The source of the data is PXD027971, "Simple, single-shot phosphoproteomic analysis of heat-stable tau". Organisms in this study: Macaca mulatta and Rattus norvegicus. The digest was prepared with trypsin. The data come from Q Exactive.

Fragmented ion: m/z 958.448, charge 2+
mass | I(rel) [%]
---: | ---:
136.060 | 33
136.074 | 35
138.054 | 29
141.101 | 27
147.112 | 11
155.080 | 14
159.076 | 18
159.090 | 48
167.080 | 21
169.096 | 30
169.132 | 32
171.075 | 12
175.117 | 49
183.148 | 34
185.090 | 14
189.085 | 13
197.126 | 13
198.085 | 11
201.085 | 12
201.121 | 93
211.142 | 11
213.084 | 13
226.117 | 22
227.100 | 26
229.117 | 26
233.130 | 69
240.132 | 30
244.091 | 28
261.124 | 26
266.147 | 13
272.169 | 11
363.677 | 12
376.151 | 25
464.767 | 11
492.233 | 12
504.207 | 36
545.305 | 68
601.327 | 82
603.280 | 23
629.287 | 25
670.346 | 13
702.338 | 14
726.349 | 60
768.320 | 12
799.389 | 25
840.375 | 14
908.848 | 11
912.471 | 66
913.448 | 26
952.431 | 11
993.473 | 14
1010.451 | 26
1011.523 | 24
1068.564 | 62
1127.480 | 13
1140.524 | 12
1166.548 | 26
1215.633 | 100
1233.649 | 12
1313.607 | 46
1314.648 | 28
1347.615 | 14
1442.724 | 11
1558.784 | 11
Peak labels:
| m/z | ion |
|---|---|
| 175.12 | y1 +R |
| 601.33 | y5 |
| 768.32 | y6 +S[Phospho] |
| 1010.45 | y8 +LE |
| 1166.55 | y10 +GV |
| 1313.61 | y11 +F |
| 261.12 | b2 +M[Oxidation]I |
| 376.15 | b3 +D |
| 504.21 | b4 +Q |
| 603.28 | b5 +V |
| 670.35 | y6-98 |
| 799.39 | y7-98 |
| 912.47 | y8-98 |
| 1011.52 | y9-98 |
| 1068.56 | y10-98 |
| 1215.63 | y11-98 |
| 197.13 | b2-64 |
| 1314.65 | b12-98 |
| 233.13 | a2 |
| 201.12 | int LS |
| 227.10 | int PE |
| 229.12 | int ID |
| 244.09 | int DQ |
Putative peptide: M[Oxidation]IDQVFGVLES[Phospho]PELSR - confident, 99%
Mods: oxidation on M1 and phosphorylation on S11 | Calculated mass: 1914.8798 Da | Cleavages seen: 9 of 15 | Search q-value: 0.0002 | Measured neutral mass: 1914.881 Da